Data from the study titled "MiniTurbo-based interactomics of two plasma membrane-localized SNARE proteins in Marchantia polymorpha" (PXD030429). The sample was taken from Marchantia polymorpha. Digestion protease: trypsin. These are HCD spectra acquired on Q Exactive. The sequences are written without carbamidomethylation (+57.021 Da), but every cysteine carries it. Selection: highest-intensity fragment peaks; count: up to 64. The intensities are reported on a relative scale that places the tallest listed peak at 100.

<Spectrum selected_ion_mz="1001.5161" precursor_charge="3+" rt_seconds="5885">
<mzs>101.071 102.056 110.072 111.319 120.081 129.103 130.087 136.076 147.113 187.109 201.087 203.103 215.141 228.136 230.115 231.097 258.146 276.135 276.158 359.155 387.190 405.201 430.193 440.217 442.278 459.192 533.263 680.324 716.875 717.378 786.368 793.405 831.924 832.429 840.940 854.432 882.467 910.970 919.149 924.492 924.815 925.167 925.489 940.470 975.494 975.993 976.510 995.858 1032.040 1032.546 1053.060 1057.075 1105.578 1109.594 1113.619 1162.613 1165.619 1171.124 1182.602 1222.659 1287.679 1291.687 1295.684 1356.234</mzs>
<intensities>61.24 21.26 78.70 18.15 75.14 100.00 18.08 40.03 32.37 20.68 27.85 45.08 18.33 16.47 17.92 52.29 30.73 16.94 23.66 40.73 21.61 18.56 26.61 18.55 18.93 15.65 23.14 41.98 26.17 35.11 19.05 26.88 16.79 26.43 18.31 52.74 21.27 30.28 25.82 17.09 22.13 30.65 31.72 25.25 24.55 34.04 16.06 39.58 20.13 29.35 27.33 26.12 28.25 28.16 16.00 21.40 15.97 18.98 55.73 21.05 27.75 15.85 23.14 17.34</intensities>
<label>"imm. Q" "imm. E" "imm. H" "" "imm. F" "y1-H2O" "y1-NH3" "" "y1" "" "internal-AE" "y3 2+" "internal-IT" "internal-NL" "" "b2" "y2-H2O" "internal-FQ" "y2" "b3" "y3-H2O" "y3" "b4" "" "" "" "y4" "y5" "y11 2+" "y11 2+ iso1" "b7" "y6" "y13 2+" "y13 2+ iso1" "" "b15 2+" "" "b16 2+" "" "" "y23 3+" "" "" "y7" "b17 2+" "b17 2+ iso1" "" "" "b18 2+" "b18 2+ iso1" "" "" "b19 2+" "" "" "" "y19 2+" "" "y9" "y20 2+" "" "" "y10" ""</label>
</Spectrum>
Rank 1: TEQAENLLKEAITEHIELFLFQEEK, firm
Formula: C135H212N32O45 | Mass error: -0.7 ppm | Intensity explained: 71% | Backbone bonds with an ion: 18 of 24 | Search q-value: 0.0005 | Order not shown by the fragments: T1-E2, L8-I12, T13-E14